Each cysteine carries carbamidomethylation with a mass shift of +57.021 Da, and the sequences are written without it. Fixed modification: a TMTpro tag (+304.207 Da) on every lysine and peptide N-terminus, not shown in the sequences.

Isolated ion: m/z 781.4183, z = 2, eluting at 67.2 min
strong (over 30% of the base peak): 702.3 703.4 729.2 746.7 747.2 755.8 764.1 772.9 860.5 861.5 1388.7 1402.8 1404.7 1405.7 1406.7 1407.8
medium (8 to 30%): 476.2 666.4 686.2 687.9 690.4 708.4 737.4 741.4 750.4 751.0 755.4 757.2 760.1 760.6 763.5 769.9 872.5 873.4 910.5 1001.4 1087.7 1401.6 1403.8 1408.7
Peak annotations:
y3 +WDR	476.2
y5 +PE	702.3
y7 +GL	872.5
b4	690.4
b6 +GL	860.5
precursor-H2O²⁺	772.9
Ranking:
- GTVQGLPEWDR [90%]
PTMs: only the fixed ones | Formula: C63[13C]7H109N17[15N]2O21 | Backbone bonds with an ion: 3 of 10 | Protein match: Dihydropteroate synthase (KY5_4458c, A0A291QD86) | Protein's organism: Streptomyces formicae | Measured neutral mass: 1560.822 Da

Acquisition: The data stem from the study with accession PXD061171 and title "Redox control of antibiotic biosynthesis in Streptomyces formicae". The sample was taken from Streptomyces formicae. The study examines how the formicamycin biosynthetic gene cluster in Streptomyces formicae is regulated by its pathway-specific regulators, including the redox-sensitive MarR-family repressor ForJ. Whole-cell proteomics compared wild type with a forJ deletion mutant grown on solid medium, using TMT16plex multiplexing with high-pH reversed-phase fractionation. Sample conditions: material: whole-cell biomass; medium: SFM agar; time: 5 days growth. Enzyme: trypsin. Instrument: Orbitrap Eclipse; fragmentation: CID. Low-resolution MS/MS; allow 0.5 m/z on fragment masses.